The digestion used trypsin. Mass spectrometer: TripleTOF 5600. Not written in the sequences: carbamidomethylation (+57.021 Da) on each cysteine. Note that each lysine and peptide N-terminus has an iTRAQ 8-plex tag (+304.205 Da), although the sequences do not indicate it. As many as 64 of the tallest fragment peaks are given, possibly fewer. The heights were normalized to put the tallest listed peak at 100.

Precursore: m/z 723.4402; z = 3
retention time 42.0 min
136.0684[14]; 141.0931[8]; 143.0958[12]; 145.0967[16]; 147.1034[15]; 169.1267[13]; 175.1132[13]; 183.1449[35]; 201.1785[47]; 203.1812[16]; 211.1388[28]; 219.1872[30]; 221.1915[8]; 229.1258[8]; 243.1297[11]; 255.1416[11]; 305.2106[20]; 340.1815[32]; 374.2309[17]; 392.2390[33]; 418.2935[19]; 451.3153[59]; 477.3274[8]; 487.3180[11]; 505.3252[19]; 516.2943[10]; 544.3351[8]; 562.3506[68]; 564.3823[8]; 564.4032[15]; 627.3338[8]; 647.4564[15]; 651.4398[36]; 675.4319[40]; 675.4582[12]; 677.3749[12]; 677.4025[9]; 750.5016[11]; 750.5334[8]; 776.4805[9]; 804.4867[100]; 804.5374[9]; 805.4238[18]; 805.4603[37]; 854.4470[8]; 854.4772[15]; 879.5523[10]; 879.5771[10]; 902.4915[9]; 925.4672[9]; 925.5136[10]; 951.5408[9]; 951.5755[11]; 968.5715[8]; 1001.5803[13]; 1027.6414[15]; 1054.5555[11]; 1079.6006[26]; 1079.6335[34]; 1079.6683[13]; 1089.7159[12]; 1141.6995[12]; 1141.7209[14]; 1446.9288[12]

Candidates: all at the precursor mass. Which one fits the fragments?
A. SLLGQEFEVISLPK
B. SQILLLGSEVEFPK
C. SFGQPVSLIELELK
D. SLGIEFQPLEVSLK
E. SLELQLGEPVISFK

(D)

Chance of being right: 0.99
Peaks accounted for: y1 451.3153; y2 564.4032; y3 651.4398; y4 750.5016; y5 879.5523; b1 392.2390; b2 505.3252; b3 562.3506; b4 675.4319; b5 804.4867; b6 951.5408; b7 1079.6006; b2-18 487.3180; b3-18 544.3351; a2 477.3274; a5 776.4805; cleaved tag 305.2106